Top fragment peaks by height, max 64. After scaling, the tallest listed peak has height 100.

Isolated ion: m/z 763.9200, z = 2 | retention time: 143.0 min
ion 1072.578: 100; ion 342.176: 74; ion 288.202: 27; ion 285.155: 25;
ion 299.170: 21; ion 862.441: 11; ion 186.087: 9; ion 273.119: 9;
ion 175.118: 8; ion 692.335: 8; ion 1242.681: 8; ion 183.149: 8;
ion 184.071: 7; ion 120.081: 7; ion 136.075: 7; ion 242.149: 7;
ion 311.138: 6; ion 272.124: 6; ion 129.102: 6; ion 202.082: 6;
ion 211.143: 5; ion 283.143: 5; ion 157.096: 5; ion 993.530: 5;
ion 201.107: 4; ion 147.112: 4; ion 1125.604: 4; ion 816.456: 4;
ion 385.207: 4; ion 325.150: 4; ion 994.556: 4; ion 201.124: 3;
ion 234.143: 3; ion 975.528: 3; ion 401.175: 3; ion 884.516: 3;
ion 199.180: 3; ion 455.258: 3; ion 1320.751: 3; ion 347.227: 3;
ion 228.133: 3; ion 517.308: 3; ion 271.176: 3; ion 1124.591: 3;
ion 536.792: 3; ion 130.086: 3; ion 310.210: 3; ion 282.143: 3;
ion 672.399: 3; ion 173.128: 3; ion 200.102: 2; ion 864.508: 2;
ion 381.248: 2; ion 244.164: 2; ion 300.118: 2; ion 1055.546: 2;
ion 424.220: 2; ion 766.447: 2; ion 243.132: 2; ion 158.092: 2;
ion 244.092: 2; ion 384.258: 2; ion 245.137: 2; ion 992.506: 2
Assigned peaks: y1 = 175.118, y2 = 288.202, y6 = 692.335, y8 = 862.441, y9 = 975.528, y10 = 1072.578, y10^2+ = 536.792, y12 = 1242.681, b1 = 157.096, b2 = 285.155, b3 = 342.176, b4 = 455.258, y1-NH3 = 158.092, y2-NH3 = 271.176, y10-NH3 = 1055.546, b3-NH3 = 325.150, a1 = 129.102, int. LP-CO = 183.149, int. QG = 186.087, int. LP = 211.143, int. VAG = 228.133, int. QGL = 299.170, int. PIV = 310.210, int. GLPI = 381.248
Sequence: [Carbamyl]-LQGLPIVAGTMDIR - 99%
Calculated monoisotopic mass: 1525.8286 Da | Error: -2.1 ppm | Explained intensity: 70% | Bonds covered: 9 of 13 | Source protein: RNA-binding protein 12 (RBM12, Q9NTZ6) | Neutral mass: 1525.825 Da | Residues the ladder does not order: V7-A8, G9-D12

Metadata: Sample source (organism): Homo sapiens. Sample conditions: run type: fraction series; strain: HEK293; material: cells; dose: 1 mg peptide; fraction: 01. The sample was digested using trypsin. Precursors were fragmented using HCD.